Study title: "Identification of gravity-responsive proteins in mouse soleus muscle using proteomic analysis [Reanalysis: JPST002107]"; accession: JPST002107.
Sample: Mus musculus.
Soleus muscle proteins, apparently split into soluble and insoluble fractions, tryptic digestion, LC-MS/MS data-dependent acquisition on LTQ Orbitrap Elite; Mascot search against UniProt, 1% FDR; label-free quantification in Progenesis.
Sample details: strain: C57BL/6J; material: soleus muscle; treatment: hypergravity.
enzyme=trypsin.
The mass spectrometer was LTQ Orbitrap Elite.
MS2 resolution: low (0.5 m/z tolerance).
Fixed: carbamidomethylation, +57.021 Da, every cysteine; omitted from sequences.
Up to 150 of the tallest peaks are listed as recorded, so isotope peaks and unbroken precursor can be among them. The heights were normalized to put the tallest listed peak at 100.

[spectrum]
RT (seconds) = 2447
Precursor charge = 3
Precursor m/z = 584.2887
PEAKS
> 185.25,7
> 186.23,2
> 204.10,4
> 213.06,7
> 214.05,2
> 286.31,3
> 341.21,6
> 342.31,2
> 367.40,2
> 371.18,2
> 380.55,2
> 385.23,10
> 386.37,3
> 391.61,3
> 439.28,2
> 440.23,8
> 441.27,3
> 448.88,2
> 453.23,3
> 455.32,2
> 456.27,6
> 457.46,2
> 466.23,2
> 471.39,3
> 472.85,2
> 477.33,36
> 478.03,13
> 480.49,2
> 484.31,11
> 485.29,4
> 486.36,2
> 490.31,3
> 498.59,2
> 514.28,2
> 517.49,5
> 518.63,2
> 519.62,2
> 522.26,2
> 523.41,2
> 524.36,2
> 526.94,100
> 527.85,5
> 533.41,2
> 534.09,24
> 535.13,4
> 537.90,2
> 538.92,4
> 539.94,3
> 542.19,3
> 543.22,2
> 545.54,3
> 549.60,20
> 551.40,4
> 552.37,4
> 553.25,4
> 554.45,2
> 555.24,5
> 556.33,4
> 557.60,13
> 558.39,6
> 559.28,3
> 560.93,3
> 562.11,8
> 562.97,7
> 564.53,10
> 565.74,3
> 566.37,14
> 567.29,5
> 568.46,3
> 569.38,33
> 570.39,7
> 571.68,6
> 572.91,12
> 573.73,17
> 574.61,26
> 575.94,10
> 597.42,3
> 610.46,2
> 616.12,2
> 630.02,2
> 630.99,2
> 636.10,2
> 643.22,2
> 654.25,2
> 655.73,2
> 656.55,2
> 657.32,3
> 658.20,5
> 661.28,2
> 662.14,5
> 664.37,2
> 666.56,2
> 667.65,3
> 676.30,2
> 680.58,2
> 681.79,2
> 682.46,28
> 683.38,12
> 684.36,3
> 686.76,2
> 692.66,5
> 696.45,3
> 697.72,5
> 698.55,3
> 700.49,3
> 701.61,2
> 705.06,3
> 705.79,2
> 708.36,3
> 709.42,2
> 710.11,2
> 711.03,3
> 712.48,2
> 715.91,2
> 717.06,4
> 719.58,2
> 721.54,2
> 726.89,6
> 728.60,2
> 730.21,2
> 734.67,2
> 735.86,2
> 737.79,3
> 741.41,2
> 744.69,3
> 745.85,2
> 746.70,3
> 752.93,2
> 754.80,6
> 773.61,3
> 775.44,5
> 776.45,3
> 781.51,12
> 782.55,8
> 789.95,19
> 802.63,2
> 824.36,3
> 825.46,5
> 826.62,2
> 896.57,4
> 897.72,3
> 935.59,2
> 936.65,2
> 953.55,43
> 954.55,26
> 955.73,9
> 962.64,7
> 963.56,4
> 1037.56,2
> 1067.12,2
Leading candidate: no peptide assigned